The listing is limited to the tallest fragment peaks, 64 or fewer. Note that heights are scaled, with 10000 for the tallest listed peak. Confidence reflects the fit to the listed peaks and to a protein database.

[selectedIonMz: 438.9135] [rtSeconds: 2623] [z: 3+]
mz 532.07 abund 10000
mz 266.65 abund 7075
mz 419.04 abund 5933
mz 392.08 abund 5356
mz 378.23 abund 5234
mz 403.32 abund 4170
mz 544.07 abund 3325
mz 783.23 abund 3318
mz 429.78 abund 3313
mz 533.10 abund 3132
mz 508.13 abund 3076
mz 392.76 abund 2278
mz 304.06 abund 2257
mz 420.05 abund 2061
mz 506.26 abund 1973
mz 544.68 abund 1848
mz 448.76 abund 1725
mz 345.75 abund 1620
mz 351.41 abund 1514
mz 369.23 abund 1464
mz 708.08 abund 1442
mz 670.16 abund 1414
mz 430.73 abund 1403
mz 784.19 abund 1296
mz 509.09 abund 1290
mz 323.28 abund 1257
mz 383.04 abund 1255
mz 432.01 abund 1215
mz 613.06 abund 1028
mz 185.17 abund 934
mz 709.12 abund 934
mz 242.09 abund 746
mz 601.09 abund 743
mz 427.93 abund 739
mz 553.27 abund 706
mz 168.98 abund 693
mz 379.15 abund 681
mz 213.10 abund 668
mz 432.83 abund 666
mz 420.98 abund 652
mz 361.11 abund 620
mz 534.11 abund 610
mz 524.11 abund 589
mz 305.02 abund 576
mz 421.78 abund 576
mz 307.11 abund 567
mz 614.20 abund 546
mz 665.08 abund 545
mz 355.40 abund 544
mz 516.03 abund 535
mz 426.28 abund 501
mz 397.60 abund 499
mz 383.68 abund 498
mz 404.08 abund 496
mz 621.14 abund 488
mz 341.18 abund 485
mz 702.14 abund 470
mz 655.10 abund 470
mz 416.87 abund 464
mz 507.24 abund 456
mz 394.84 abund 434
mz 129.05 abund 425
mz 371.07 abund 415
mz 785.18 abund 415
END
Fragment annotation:
304.06 y2+
419.04 y3+
532.07 y4+
266.65 y4++
323.28 y5++
702.14 y6+
351.41 y6++
601.09 y10++
242.09 b2+
371.07 b3+
613.06 b5+
307.11 b5++
670.16 b6+
783.23 b7+
392.08 b7++
448.76 b8++
506.26 b9++
383.04 b7-H2O++
420.05 y3+ isotope
533.10 y4+ isotope
614.20 b5+ isotope
784.19 b7+ isotope
Best candidate: LKELEGIIDER
Estimated confidence: very high, 99%
Molecular formula: C57H99N15O20
Precursor mass error: -0.3 ppm
Cleavages seen: 8 of 10
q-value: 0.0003
Order not shown by the fragments: L4-E5, E10-R11

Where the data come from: The peptides come from proteins digested with trypsin. MS2 fragmentation method: CID. Low-resolution MS/MS; allow 0.5 m/z on fragment masses.